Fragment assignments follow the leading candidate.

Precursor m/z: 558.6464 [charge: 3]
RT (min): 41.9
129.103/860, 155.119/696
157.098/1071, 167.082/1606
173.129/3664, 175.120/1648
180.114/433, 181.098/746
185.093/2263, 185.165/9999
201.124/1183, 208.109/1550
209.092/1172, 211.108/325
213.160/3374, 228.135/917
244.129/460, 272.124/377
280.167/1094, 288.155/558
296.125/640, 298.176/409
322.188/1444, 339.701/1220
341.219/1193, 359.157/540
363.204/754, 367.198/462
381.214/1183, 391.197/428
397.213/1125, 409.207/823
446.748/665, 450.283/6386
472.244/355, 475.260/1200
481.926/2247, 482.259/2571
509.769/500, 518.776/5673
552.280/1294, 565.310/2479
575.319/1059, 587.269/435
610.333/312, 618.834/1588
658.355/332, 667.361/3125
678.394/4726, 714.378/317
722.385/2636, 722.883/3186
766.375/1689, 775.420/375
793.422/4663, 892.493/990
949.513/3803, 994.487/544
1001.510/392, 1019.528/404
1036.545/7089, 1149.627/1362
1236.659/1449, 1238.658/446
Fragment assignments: 175.120: y1, 322.188: y2, 450.283: y3, 565.310: y4, 678.394: y5, 339.701: y5(2+), 793.422: y6, 397.213: y6(2+), 892.493: y7, 446.748: y7(2+), 949.513: y8, 475.260: y8(2+), 1036.545: y9, 518.776: y9(2+), 1149.627: y10, 575.319: y10(2+), 1236.659: y11, 618.834: y11(2+), 667.361: y12(2+), 213.160: b2, 341.219: b3, 509.769: y9-18(2+), 658.355: y12-18(2+), 722.385: y13-18(2+), 722.883: y13-17(2+), 185.165: a2, 129.103: internal GV-28, 157.098: internal GV, 167.082: internal PS-18, 173.129: internal SI-28, 185.093: internal PS, 201.124: internal SI, 228.135: internal VQ, 244.129: internal DK, 272.124: internal GVD, 280.167: internal PSI-18, 288.155: internal SIS, 298.176: internal PSI, 359.157: internal SGVD, 391.197: internal DKF, 472.244: internal DLDK
Likeliest peptide: LVQPSISGVDLDKFR (0.99)
Monoisotopic mass: 1672.9148 Da
Precursor error: +1.5 ppm
Cleavages seen: 13 of 14
Residues the ladder does not order: L1-V2

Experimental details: The material is from Homo sapiens. Fragmentation was carried out by HCD.